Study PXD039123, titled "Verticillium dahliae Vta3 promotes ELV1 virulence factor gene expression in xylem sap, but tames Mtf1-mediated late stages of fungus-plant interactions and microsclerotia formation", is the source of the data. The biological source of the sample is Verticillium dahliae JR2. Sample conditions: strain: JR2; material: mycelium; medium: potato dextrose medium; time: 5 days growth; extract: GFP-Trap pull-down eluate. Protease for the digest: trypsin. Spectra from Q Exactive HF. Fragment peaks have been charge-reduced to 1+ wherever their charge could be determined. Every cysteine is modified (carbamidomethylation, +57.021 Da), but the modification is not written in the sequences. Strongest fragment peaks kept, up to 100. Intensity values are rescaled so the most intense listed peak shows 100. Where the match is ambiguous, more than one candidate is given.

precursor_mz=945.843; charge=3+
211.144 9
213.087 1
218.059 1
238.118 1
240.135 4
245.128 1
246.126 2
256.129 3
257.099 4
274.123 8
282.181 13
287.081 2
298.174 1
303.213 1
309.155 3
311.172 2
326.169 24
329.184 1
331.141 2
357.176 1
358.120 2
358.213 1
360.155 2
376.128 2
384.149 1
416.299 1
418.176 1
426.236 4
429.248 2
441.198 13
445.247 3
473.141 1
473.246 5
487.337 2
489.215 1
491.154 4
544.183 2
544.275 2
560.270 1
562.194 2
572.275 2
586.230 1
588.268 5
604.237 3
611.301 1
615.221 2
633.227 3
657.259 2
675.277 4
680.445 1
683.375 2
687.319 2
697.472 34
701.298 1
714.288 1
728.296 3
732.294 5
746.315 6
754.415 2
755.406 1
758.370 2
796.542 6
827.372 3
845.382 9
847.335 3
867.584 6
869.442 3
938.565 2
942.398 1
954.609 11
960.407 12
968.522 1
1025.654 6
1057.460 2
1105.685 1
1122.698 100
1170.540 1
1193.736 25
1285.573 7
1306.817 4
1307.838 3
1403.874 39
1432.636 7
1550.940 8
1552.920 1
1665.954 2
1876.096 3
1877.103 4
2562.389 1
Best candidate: ICGSADAAVDPIDFPIAPASAVPIALKR (0.99)
Elemental formula: C127H207N33O38S; Calculated monoisotopic mass: 2834.5001 Da; Bond coverage: 24 of 27; Order not fixed by the main ion series: I1-C2, P23-I24, K27-R28
Annotated peaks: 303.21 is y2, 416.30 is y3, 487.34 is y4, 697.47 is y6, 796.54 is y7, 867.58 is y8, 954.61 is y9, 1025.65 is y10, 1122.70 is y11, 1193.74 is y12, 1306.82 is y13, 1403.87 is y14, 1550.94 is y15, 1665.95 is y16, 1876.10 is y18, 938.57 is y18^2, 2562.39 is y26, 274.12 is b2, 331.14 is b3, 418.18 is b4, 489.22 is b5, 604.24 is b6, 675.28 is b7, 746.32 is b8, 845.38 is b9, 960.41 is b10, 1057.46 is b11, 1170.54 is b12, 1285.57 is b13, 1432.64 is b14, 680.45 is y6-NH3, 1105.69 is y11-NH3, 586.23 is b6-H2O, 657.26 is b7-H2O, 728.30 is b8-H2O, 827.37 is b9-H2O, 942.40 is b10-H2O, 246.13 is a2, 211.14 is int PI, 213.09 is int DP, 218.06 is int CG, 238.12 is int PAS-H2O, 240.14 is int APA, 245.13 is int FP, 256.13 is int PAS, 282.18 is int PIA, 326.17 is int DPI, 329.18 is int ASAV, 357.18 is int DAAV, 358.21 is int FPI, 360.16 is int DFP, 376.13 is int CGSA, 426.24 is int PASAV, 429.25 is int FPIA, 441.20 is int DPID, 683.38 is int PIDFPI, 1877.10 is y18 iso1